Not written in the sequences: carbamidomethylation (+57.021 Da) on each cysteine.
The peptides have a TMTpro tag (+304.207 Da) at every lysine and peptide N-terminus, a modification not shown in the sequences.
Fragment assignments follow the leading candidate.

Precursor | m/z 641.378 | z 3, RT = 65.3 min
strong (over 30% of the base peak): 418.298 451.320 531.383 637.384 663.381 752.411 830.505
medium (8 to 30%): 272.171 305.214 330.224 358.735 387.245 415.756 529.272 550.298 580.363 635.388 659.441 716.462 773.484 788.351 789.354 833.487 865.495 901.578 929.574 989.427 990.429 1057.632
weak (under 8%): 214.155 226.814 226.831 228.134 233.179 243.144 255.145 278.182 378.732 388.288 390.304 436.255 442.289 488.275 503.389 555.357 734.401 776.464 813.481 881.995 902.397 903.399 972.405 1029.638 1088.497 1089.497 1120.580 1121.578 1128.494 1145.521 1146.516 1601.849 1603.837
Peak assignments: 228.134: internal VQ, 305.214: cleaved tag, 390.304: a1, 418.298: b1, 451.320: y1, 488.275: y6-H2O^2+, 503.389: a2, 531.383: b2, 580.363: y2, 637.384: y3, 659.441: b3, 716.462: b4, 734.401: y4-H2O, 752.411: y4, 773.484: b5, 813.481: b6-NH3, 830.505: b6, 865.495: y5, 901.578: a7, 929.574: b7, 1029.638: a8, 1057.632: b8
Candidates: {"LIQGGGVQIDGEK": 0.99}
Elemental formula: C72[13C]14H146N18[15N]4O26; Monoisotopic mass: 1921.1130 Da; Backbone bonds with an ion: 12 of 12; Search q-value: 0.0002; Protein: Tyrosine--tRNA ligase (tyrS, Q6MNQ2); Species: Bdellovibrio bacteriovorus; Order not shown by the fragments: none
Probably mixed in: MGGLLGVSNGSDQEPR (3+, m/z 641.00): 272.171: y2, 529.272: y4, 550.298: b3, 663.381: b4, 776.464: b5, 788.351: y7, 833.487: b6, 902.397: y8, 989.427: y9, 1088.497: y10, 1145.521: y11

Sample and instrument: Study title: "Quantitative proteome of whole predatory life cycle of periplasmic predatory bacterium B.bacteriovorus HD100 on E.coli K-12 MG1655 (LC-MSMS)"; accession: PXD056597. Organism of origin: Bdellovibrio bacteriovorus HD100. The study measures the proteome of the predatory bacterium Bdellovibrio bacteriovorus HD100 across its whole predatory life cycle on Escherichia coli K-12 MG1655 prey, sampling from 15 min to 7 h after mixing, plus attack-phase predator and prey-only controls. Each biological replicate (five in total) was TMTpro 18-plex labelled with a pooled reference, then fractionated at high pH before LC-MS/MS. Sample conditions: strain: HD100 and K-12 MG1655; material: cell pellet; genotype: wild type; medium: Ca/HEPES buffer. Proteins were digested with trypsin. The measurements were made on Orbitrap Fusion Lumos.